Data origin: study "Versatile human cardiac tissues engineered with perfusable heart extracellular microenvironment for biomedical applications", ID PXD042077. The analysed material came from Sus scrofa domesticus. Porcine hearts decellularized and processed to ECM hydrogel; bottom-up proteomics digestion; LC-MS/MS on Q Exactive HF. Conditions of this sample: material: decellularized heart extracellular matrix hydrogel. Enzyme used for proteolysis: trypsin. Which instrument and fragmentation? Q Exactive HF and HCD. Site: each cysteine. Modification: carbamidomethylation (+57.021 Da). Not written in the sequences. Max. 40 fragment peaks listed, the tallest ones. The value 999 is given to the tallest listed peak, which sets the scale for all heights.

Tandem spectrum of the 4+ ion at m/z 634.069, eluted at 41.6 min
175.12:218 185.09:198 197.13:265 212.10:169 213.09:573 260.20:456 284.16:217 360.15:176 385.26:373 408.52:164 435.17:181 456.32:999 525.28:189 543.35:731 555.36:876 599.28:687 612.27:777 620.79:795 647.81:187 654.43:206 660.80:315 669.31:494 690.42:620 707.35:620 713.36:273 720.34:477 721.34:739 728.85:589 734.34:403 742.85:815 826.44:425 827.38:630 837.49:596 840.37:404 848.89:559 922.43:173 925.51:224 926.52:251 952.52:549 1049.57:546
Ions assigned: y4+ (456.32), b12++ (742.85), b10++ (620.79), b10-NH3++ (612.27), y5+ (543.35), y6+ (690.42), y7+ (837.49), int(DP) (213.09), b14++ (848.89), y8+ (952.52), y9+ (1049.57), b11++ (669.31), y2+ (260.20), b14-NH3++ (840.37), b12-NH3++ (734.34), b11-NH3++ (660.80), int(PV) (197.13), int(SPV) (284.16), int(SP) (185.09), b3-NH3+ (435.17), int(DPF) (360.15), b15++ (922.43)
Putative peptide: (carb)-HRDETSLSRDPFPDFFSPVLK [unlikely]
Observed mass: 2532.247 Da